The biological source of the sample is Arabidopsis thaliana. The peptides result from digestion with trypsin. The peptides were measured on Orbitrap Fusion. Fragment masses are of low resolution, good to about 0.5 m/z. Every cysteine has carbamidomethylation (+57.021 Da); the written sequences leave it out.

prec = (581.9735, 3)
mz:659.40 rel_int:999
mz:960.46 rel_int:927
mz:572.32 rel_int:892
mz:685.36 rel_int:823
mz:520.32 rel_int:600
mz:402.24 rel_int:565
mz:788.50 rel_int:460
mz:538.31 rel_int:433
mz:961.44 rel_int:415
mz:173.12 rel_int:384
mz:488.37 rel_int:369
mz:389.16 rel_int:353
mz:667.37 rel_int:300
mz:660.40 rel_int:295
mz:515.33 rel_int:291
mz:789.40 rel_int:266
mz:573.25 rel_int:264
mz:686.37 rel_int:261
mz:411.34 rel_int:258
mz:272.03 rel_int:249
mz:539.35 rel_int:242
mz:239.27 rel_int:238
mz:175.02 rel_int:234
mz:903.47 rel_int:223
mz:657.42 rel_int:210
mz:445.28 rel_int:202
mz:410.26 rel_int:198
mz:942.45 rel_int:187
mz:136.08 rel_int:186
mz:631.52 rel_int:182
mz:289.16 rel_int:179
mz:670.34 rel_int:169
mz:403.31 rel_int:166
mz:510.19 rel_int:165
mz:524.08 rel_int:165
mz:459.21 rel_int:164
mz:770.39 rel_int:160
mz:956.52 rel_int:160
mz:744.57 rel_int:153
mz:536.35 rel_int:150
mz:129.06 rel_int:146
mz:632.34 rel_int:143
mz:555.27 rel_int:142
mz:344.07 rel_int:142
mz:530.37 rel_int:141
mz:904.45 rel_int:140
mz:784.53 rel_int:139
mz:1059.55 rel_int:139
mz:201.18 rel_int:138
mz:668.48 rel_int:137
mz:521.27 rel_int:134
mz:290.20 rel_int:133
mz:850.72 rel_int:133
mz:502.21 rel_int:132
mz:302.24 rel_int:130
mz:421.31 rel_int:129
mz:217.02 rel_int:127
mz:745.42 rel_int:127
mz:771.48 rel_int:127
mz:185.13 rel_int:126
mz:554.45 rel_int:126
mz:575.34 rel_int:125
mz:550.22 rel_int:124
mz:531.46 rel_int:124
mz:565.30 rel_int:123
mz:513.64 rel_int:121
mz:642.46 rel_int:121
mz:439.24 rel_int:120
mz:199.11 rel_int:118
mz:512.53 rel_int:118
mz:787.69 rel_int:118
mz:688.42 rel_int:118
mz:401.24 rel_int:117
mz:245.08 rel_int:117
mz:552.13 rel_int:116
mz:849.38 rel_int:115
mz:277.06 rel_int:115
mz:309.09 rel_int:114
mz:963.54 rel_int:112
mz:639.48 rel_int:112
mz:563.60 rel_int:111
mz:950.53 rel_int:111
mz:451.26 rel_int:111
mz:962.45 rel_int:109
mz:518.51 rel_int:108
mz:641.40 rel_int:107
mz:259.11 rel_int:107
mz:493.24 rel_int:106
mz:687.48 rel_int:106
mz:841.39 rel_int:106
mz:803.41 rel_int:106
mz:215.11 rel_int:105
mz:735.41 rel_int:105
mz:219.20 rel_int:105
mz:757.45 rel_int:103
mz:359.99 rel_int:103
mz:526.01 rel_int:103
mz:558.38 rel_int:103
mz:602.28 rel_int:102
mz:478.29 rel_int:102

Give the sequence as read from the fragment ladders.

Taking the precursor at m/z 581.9735 with its charge of 3+, we get a neutral mass of 1742.899 Da.

With water plus a proton (19.018) as the starting point, the y ladder from the C-terminus reads:
y1 175.02: +156.00 = R
y2 289.16: +114.14 = N
y3 402.24: +113.08 = L/I
y4 515.33: +113.09 = L/I
y5 572.32: +56.99 = G
y6 659.40: +87.08 = S
y7 788.50: +129.10 = E
y8 903.47: +114.97 = D
y9 960.46: +56.99 = G
y10 1059.55: +99.09 = V
How far from the last y ion to MH+? 684.36 = an unresolved gap

b series, read from the N-terminus, beginning at a proton (1.007):
b 439.24: +438.23 = an unresolved gap
b 538.31: +99.07 = V
b 685.36: +147.05 = F
b 841.39: +156.03 = a gap consistent with R, or G + V
b 956.52: +115.13 = D

Combined: {438.23}VFVGDESGLLNR. These steps give only the mass of each gap. L is written for L/I.

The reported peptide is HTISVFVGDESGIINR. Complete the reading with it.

438.23 Da is HTIS, whose residues add up to 438.223.
Its calculated mass is 1742.895 Da, and the precursor gives 1742.899.

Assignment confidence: almost certain, 99%
Peak annotations:
* 659.40 = y6
* 960.46 = y9
* 572.32 = y5
* 685.36 = b6
* 520.32 = b5-H2O
* 402.24 = y3
* 788.50 = y7
* 538.31 = b5
* 961.44 = y9 isotope
* 667.37 = b6-H2O
* 660.40 = y6 isotope
* 515.33 = y4
* 789.40 = y7 isotope
* 573.25 = y5 isotope
* 686.37 = b6 isotope
* 175.02 = y1
* 903.47 = y8
* 289.16 = y2
* 403.31 = y3 isotope
* 770.39 = y7-H2O
* 956.52 = b9
* 530.37 = y10++
* 904.45 = y8 isotope
* 1059.55 = y10
* 668.48 = b6-H2O isotope
* 521.27 = b5-H2O isotope
* 421.31 = b8++ or b4-H2O
* 439.24 = b4
* 641.40 = y6-H2O
* 841.39 = b8